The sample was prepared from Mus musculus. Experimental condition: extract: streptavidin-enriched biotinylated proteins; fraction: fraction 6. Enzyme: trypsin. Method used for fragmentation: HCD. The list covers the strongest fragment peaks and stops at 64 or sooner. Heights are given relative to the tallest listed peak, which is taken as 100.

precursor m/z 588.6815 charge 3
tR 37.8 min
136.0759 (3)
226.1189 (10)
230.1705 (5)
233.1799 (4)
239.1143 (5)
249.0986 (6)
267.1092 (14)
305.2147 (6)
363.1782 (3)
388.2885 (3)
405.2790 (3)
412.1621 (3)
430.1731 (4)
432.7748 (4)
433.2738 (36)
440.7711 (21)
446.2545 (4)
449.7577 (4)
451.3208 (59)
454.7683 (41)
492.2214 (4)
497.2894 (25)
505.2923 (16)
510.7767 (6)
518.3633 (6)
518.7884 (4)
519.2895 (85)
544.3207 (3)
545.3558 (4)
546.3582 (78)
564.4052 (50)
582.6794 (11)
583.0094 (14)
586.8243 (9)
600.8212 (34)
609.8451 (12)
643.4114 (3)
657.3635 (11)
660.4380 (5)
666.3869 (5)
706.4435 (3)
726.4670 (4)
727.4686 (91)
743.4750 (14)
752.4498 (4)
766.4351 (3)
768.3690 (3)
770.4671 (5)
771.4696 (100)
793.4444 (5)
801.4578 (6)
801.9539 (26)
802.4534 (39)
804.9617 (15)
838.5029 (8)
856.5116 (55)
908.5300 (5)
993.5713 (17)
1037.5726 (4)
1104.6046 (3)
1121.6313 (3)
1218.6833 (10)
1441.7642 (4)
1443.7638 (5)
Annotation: y1 451.32; y2 564.41; y3 727.47; y4 856.51; y5 993.57; y5++ 497.29; y6 1121.63; y7 1218.68; y7++ 609.85; y8++ 666.39; b1 433.27; b2 546.36; b3 643.41; b4 771.47; b5 908.53; b5++ 454.77; b6 1037.57; b6++ 519.29; b7++ 600.82; b8++ 657.36; y4-H2O 838.50; y6-NH3 1104.60; b5-NH3++ 446.25; b6-NH3++ 510.78; a1 405.28; a2 518.36; a4 743.48; precursor-H2O+++ 582.68; precursor-NH3+++ 583.01; internal PQ 226.12; internal HE-CO 239.11; internal HE-H2O 249.10; internal HE 267.11; internal PQH 363.18; internal HEY-H2O 412.16; internal HEY 430.17; internal PQHE 492.22; internal PQHEYL 768.37; imm. Y 136.08; cleaved tag 305.21
Match: [+304.2071]-QLPQHEYLK[+304.2071] (very high)
PTMs: a TMTpro tag on the N-terminus and a TMTpro tag on K9 | Molecular formula: C69[13C]14H132N16[15N]4O21 | Monoisotopic mass: 1763.0227 Da | Error: -0.0 ppm | Matched intensity: 81% | Species: Mus musculus | Precursor neutral mass: 1763.023 Da